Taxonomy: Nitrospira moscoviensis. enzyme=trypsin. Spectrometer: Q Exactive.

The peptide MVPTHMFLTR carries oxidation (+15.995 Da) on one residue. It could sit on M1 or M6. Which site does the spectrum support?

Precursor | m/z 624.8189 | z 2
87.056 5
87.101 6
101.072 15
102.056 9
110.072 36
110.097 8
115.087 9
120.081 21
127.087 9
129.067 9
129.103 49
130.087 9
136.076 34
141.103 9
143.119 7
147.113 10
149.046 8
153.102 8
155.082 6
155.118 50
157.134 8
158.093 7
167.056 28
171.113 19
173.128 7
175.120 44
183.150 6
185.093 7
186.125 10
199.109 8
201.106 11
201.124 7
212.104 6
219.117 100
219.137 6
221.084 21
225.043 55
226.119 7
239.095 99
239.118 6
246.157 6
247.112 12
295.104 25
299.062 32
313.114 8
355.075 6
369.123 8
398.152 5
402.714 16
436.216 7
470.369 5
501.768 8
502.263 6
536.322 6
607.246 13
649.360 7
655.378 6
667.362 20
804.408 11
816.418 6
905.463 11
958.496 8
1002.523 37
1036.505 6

The site that agrees with y6++ at 402.714, y5+ at 667.362 and y8+ at 1002.523 is M1 and not M6. Modified at M1: M[Oxidation]VPTHMFLTR.

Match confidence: confident, 99%
Identified fragments:
175.120,y1+
536.322,y4+
667.362,y5+
402.714,y6++
905.463,y7+
1002.523,y8+
501.768,y8++
247.112,b2+
158.093,y1-NH3+
219.117,a2+
110.072,imm. H
120.081,imm. F